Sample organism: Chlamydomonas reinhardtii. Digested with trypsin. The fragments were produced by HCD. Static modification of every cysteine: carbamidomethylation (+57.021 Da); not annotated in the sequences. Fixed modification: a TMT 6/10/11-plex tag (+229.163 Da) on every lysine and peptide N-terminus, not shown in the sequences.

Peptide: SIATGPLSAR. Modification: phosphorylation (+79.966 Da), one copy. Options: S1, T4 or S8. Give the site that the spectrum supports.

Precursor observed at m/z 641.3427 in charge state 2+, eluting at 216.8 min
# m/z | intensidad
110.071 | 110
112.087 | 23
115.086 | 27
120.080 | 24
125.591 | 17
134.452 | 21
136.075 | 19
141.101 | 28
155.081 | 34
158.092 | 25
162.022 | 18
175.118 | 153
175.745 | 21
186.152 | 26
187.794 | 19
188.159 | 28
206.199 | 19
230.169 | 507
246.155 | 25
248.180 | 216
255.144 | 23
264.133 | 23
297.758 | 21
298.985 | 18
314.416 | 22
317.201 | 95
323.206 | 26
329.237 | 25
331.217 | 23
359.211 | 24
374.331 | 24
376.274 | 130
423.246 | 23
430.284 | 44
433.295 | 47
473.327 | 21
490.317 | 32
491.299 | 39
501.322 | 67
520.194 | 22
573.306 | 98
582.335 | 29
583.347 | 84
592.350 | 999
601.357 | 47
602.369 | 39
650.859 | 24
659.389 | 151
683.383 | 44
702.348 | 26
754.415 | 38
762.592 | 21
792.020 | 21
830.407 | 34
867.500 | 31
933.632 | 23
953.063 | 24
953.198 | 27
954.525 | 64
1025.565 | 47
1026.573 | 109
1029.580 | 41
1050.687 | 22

Take b4 at 602.369 and b5 at 659.389: this evidence fits S8 and not T4. S8 accounts for b1 at 317.201, b3 at 501.322 and b5 at 659.389, which S1 cannot do. SIATGPLS[+79.9663]AR, modified at S8.

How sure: high
Interpreted peaks:
112.09 → Imm-R-NH3
155.08 → int. GP
158.09 → y1-NH3
175.12 → y1
230.17 → tag ion
246.16 → y2
317.20 → b1
430.28 → b2
473.33 → a3
501.32 → b3
582.34 → y6-H3PO4
592.35 → p-H3PO4++
602.37 → b4
659.39 → b5
683.38 → y7-H3PO4
754.42 → y8-H3PO4
867.50 → y9-H3PO4